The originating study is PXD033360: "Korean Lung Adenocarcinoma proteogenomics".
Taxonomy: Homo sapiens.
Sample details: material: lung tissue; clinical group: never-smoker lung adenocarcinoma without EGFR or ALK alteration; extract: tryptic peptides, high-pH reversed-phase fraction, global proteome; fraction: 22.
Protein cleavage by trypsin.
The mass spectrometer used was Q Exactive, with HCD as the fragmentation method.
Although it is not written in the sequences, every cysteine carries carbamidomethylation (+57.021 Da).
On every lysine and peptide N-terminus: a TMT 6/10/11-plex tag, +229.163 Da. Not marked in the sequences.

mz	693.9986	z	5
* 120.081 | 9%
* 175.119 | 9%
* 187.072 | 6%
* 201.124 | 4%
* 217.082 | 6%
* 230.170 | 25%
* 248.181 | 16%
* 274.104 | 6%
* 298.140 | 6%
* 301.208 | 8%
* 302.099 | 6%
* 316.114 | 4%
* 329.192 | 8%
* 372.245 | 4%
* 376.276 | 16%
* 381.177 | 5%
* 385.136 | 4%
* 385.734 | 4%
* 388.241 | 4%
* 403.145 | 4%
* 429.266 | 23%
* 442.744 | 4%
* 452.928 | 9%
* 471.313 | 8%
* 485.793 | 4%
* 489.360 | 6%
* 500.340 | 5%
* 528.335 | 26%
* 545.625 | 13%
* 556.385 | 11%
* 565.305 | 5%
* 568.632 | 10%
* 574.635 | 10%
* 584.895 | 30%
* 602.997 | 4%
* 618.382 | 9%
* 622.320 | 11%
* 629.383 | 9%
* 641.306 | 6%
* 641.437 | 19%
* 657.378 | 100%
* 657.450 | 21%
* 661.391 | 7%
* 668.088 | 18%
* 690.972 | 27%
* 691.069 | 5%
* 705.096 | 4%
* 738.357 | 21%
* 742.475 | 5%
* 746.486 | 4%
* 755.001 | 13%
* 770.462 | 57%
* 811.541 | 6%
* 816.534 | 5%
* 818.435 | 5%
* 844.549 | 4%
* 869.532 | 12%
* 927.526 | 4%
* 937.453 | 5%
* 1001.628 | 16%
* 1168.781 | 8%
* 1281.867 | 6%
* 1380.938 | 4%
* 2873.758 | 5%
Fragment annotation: 376.276 -> y1, 489.360 -> y2, 657.450 -> y4, 556.385 -> y6++, 1168.781 -> y7, 584.895 -> y7++, 1281.867 -> y8, 641.437 -> y8++, 1380.938 -> y9, 690.972 -> y9++, 755.001 -> y10++, 811.541 -> y11++, 301.208 -> b1, 429.266 -> b2, 528.335 -> b3, 657.378 -> b4, 770.462 -> b5, 869.532 -> b6, 746.486 -> y10-NH3++, 500.340 -> a3, 629.383 -> a4, 187.072 -> internal GE, 201.124 -> internal VT, 217.082 -> internal TD, 274.104 -> internal TDG, 298.140 -> internal EPA, 302.099 -> internal DGE, 316.114 -> internal GEE, 403.145 -> internal TDGE, 230.170 -> whole tag
Candidate sequences:
* AQVEIVTDGEEPAEM(ox)IQVLGPKPALK: very high, 99%
Modified residues: oxidation on M15 | Calculated mass: 3464.9409 Da | Precursor error: +4.5 ppm | Intensity explained: 65% | Cleavages seen: 15 of 25 | Measured neutral mass: 3464.957 Da | Residues the ladder does not order: T7-M15, P21-K22, P23-A24